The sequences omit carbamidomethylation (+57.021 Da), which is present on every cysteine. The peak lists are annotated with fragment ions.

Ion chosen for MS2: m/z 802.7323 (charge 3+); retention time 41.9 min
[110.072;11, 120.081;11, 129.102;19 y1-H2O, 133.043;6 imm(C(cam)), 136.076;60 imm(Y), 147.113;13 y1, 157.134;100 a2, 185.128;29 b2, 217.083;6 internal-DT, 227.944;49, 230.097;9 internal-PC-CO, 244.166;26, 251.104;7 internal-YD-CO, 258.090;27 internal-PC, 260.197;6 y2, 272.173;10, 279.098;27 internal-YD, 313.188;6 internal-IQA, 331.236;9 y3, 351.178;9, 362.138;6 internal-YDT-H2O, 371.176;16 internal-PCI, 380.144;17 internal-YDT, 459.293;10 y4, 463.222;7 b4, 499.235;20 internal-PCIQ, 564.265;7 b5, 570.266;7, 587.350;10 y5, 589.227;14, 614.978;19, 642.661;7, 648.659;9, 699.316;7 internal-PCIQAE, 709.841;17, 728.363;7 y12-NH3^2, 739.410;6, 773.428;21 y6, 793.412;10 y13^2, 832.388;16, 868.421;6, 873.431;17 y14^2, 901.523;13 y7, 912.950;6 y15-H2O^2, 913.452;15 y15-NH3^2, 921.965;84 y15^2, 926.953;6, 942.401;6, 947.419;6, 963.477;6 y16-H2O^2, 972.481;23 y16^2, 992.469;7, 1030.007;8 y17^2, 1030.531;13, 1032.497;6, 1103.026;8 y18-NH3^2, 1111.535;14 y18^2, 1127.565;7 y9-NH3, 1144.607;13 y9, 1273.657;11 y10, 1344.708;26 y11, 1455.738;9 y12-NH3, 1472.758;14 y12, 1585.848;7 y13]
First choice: AIYDTPCIQAENEKWQQALK, 99%
Elemental formula: C106H164N28O34S
Calculated monoisotopic mass: 2405.1685 Da
Mass error: +2.7 ppm
Cleavages seen: 17 of 19
Protein: 26S proteasome non-ATPase regulatory subunit 12 (PSMD12, G5BVE2)
Residues: 249-268
Taxon: Heterocephalus glaber
Observed mass: 2405.175 Da
Order not shown by the fragments: A1-I2, N12-E13

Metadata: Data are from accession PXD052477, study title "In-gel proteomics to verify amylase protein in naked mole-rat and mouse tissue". The study's record names Mus musculus and Heterocephalus glaber. Recorded for this sample: extract: in-gel tryptic digest. The digesting enzyme was trypsin. Instrument: Orbitrap Exploris 480 (fragmentation by HCD).